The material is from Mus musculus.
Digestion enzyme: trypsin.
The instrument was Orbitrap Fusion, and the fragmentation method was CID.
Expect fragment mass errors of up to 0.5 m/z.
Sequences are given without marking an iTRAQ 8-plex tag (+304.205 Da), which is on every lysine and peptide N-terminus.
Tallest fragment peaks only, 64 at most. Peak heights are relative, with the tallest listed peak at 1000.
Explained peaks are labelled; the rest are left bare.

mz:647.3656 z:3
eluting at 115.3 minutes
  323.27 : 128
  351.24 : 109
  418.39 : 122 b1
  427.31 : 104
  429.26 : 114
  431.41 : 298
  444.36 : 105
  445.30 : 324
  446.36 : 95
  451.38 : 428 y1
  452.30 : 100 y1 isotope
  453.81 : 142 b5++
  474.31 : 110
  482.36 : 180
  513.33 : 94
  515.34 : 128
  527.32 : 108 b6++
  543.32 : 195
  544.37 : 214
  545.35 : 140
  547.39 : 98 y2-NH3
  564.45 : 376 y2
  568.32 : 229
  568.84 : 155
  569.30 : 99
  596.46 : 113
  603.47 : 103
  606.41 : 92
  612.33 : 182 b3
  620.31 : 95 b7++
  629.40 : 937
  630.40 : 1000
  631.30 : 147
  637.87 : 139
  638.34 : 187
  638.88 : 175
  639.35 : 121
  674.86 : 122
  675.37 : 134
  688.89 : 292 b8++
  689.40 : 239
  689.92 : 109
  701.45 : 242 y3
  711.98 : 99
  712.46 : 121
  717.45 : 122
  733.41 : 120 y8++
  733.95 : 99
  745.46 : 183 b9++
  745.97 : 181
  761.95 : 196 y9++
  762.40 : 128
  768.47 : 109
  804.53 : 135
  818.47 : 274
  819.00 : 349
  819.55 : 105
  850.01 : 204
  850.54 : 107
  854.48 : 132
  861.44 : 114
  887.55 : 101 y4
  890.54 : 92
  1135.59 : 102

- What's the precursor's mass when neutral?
  1939.075 Da, which is the difference m/z − 1.00728 multiplied by 3.

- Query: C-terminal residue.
  Lysine (K)

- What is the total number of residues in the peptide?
  Number of residues: 10.

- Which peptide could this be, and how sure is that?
  IGHFFFWHLK 0.90

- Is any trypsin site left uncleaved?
  No missed cleavages.

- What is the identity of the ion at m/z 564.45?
  The peak at m/z 564.45 comes from y2, that is, the last 2 residues (LK), charge 1+.

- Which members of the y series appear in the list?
  y1, y2, y3, y4, y8 and y9.